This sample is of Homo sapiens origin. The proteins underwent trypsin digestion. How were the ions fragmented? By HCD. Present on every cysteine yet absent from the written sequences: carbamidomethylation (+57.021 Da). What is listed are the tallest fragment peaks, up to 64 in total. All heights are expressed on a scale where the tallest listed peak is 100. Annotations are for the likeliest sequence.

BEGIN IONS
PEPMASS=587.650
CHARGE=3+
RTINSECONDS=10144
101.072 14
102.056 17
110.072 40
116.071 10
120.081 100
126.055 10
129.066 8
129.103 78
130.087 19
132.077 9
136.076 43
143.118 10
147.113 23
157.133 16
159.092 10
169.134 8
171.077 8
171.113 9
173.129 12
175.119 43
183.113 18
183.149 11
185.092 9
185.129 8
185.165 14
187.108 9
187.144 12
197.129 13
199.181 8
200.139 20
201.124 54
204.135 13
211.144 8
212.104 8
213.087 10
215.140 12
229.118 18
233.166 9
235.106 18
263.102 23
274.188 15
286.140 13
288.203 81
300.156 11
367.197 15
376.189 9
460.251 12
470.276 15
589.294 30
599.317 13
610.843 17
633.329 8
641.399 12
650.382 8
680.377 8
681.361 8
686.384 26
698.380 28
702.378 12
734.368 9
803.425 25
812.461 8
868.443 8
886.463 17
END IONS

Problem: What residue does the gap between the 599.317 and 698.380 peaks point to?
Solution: Measured gap 99.063 versus residue mass 99.068: a match to valine (V).

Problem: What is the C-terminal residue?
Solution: Arginine (R).

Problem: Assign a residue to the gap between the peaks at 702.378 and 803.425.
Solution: The separation is 101.047, consistent with threonine (T) at residue mass 101.048.

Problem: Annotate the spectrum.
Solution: 175.119 -> y1; 288.203 -> y2; 460.251 -> y4; 589.294 -> y5; 702.378 -> y6; 803.425 -> y7; 229.118 -> b2; 599.317 -> b6; 698.380 -> b7; 886.463 -> y8-CH4SO; 680.377 -> b7-H2O; 681.361 -> b7-NH3; 201.124 -> a2; 286.140 -> int GDI; 300.156 -> int LEG; 102.056 -> immonium E

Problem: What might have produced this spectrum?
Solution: DLKAGNVLM[Oxidation]TLEGDIR 90%

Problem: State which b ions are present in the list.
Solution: b2, b6 and b7.